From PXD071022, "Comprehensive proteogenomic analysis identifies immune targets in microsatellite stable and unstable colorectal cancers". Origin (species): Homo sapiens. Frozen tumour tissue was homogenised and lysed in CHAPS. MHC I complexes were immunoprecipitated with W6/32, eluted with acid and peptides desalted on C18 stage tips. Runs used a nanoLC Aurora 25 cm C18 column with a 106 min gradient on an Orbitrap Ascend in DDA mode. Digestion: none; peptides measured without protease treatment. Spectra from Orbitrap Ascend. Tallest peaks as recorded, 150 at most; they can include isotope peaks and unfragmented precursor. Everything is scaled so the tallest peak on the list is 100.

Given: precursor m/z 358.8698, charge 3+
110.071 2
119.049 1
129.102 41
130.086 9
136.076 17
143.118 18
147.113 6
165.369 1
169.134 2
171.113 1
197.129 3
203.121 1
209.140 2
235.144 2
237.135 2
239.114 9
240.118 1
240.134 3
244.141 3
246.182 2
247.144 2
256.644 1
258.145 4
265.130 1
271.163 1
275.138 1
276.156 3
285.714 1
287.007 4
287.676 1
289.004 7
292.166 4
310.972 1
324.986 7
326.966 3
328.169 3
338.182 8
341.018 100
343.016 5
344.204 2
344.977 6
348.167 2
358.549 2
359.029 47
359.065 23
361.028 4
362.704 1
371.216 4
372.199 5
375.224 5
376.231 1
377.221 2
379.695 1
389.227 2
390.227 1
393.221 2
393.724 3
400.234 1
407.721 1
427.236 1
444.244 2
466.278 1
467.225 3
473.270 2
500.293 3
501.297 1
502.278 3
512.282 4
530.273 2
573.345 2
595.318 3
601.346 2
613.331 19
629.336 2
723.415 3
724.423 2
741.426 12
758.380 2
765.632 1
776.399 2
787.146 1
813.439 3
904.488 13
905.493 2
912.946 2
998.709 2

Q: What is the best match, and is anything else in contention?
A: AVYKTHVEK - 0.99

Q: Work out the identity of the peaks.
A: y1-H2O (129.102); y5 (613.331); a2 (143.118); imm Y (136.076); y7 (904.488); y6 (741.426); y1-NH3 (130.086); internal-THV (338.182); y1 (147.113); y3 (375.224); y6(2+) (371.216); y4 (512.282); y2-H2O (258.145); y8(2+) (502.278); internal-THVE (467.225); y2 (276.156); y6-H2O (723.415); y5-H2O (595.318); y7 M+1 (905.493); imm H (110.071); internal-YKTH (530.273); y6-H2O M+1 (724.423); b2 (171.113); internal-KTHV (466.278); y4(2+) (256.644); y6-NH3(2+) (362.704); y3 M+1 (376.231)

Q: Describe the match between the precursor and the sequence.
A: The theoretical m/z is 358.8696, which gives an error of +0.6 ppm.

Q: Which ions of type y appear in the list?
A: y1, y2, y3, y4, y5, y6, y7 and y8.